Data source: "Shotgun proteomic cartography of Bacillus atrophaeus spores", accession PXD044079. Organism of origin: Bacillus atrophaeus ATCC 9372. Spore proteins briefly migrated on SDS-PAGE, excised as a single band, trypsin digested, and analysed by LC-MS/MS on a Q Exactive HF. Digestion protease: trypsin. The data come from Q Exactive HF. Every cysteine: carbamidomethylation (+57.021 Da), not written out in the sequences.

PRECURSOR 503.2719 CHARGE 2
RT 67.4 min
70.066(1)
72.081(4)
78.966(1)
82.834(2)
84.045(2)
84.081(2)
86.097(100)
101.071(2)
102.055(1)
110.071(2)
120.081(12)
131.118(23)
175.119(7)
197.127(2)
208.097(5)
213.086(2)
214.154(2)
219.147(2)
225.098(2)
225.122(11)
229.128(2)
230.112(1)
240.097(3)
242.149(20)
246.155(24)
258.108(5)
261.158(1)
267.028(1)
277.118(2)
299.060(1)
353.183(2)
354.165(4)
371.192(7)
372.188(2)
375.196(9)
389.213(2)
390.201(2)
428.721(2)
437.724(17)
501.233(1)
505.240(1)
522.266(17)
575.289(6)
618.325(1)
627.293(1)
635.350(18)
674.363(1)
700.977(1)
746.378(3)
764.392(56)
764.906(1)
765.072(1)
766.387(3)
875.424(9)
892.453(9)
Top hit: IQELFEAR [confident]
Bond coverage: 7 of 7 | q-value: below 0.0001 | Protein match: DNA-directed RNA polymerase subunit beta' (rpoC, A0ABM5M3F4) | Location: 956-963 | Measured neutral mass: 1004.529 Da | Order not fixed by the main ion series: none
Labelled peaks: {"175.119": "y(1)", "246.155": "y(2)", "375.196": "y(3)", "522.266": "y(4)", "635.350": "y(5)", "764.392": "y(6)", "892.453": "y(7)", "242.149": "b(2)", "371.192": "b(3)", "229.128": "y(2)-NH3", "505.240": "y(4)-NH3", "618.325": "y(5)-NH3", "746.378": "y(6)-H2O", "875.424": "y(7)-NH3", "437.724": "y(7)-H2O^2", "225.122": "b(2)-NH3", "353.183": "b(3)-H2O", "354.165": "b(3)-NH3", "214.154": "a(2)", "230.112": "int QE-CO", "240.097": "int QE-H2O", "258.108": "int QE", "261.158": "int LF", "277.118": "int FE", "390.201": "int ELF", "84.045": "imm. E-H2O", "86.097": "imm. L/I", "101.071": "imm. Q", "102.055": "imm. E", "120.081": "imm. F"}